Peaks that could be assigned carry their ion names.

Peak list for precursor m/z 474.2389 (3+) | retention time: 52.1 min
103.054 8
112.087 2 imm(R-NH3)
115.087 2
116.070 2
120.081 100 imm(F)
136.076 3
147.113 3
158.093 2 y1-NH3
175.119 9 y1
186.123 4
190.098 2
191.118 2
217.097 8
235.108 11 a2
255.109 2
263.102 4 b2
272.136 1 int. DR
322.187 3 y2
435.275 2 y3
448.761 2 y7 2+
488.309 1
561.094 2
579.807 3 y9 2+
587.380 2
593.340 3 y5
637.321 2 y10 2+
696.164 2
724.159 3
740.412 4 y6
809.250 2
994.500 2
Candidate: FDFDRFGTIFR
Probability: 0.99
Chemical formula: C68H93N17O17 | Error: +0.9 ppm | Cleavages seen: 8 of 10 | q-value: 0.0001 | Protein: NADH-quinone oxidoreductase subunit B (nuoB, O25851) | Position in protein: 45-55 | Protein's organism: Helicobacter pylori | Neutral mass: 1419.695 Da | Residues whose order the peaks leave open: F3-D4, G7-T8

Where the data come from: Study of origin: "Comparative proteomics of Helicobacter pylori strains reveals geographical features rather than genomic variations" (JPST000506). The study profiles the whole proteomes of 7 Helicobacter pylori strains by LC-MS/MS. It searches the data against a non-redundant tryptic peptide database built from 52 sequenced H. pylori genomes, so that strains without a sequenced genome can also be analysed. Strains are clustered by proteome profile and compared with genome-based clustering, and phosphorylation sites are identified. The proteins were cleaved with trypsin.